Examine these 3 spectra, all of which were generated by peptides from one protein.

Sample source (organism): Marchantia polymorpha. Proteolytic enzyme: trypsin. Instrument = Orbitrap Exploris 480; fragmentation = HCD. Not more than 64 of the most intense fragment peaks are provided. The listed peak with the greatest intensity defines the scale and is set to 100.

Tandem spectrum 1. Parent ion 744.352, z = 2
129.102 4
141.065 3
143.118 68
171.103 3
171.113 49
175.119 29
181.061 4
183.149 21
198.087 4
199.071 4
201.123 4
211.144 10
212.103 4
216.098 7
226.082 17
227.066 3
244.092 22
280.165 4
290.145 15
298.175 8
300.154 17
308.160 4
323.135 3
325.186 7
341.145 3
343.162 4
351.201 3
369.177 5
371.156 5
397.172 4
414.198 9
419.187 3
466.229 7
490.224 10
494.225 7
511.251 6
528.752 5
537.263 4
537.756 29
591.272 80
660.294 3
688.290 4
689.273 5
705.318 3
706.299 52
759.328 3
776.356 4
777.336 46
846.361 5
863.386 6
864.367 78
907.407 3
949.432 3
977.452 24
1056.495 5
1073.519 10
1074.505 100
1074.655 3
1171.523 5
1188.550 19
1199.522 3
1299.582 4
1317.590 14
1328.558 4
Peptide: AVENPLSAN(deam)TAEDR [secure, 99%]
Ion assignments: [(175.119, "y1"), (290.145, "y2"), (419.187, "y3"), (490.224, "y4"), (591.272, "y5"), (706.299, "y6"), (777.336, "y7"), (864.367, "y8"), (977.452, "y9"), (1074.505, "y10"), (537.756, "y10(2+)"), (1188.550, "y11"), (1317.590, "y12"), (171.113, "b2"), (300.154, "b3"), (414.198, "b4"), (511.251, "b5"), (688.290, "y6-H2O"), (689.273, "y6-NH3"), (759.328, "y7-H2O"), (846.361, "y8-H2O"), (1056.495, "y10-H2O"), (528.752, "y10-H2O(2+)"), (1171.523, "y11-NH3"), (1299.582, "y12-H2O"), (397.172, "b4-NH3"), (494.225, "b5-NH3"), (143.118, "a2"), (183.149, "internal-PL-CO"), (201.123, "internal-LS"), (211.144, "internal-PL"), (212.103, "internal-NP"), (216.098, "internal-EN-CO"), (226.082, "internal-EN-H2O"), (244.092, "internal-EN"), (280.165, "internal-PLS-H2O"), (298.175, "internal-PLS"), (323.135, "internal-ENP-H2O"), (325.186, "internal-NPL"), (341.145, "internal-ENP"), (343.162, "internal-VEN")]

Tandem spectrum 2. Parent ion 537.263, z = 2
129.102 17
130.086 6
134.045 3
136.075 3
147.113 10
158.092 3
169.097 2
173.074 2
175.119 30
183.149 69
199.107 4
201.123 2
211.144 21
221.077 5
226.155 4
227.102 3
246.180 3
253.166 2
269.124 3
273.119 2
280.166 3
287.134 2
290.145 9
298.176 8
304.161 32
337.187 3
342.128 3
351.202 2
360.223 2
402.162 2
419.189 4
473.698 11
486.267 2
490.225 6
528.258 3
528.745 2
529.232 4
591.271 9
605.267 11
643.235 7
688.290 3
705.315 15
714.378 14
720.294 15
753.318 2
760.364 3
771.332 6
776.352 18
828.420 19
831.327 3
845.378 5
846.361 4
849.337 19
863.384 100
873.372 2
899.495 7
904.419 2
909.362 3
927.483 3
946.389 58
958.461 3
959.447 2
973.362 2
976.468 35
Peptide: PLSANTAEDR [secure, 99%]
Ion assignments: [(175.119, "y1"), (290.145, "y2"), (419.189, "y3"), (490.225, "y4"), (591.271, "y5"), (705.315, "y6"), (776.352, "y7"), (863.384, "y8"), (976.468, "y9"), (211.144, "b2"), (298.176, "b3"), (158.092, "y1-NH3"), (273.119, "y2-NH3"), (402.162, "y3-NH3"), (287.134, "y5-H2O(2+)"), (688.290, "y6-NH3"), (845.378, "y8-H2O"), (846.361, "y8-NH3"), (958.461, "y9-H2O"), (959.447, "y9-NH3"), (280.166, "b3-H2O"), (351.202, "b4-H2O"), (183.149, "a2"), (528.258, "precursor-H2O(2+)"), (528.745, "precursor-NH3(2+)"), (201.123, "internal-LS")]

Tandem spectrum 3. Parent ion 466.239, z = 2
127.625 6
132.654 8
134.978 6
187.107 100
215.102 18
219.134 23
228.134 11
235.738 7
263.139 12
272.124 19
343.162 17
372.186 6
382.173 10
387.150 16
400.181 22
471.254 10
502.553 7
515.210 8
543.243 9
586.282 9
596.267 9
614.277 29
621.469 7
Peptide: DVGDVGAVLS [secure, 99%]
Ion assignments: [(219.134, "y2"), (215.102, "b2"), (272.124, "b3"), (387.150, "b4"), (543.243, "b6"), (614.277, "b7"), (596.267, "b7-H2O"), (187.107, "a2"), (586.282, "a7"), (228.134, "internal-VGA"), (343.162, "internal-DVGA")]

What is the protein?
Uncharacterized protein (AXG93_163s1270, A0A176VCA7).

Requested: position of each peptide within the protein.
DVGDVGAVLS (996-1005), AVENPLSANTAEDR (1264-1277), PLSANTAEDR (1268-1277).

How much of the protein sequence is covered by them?
Residues covered: 24; residues in the protein: 1384; coverage: 2%.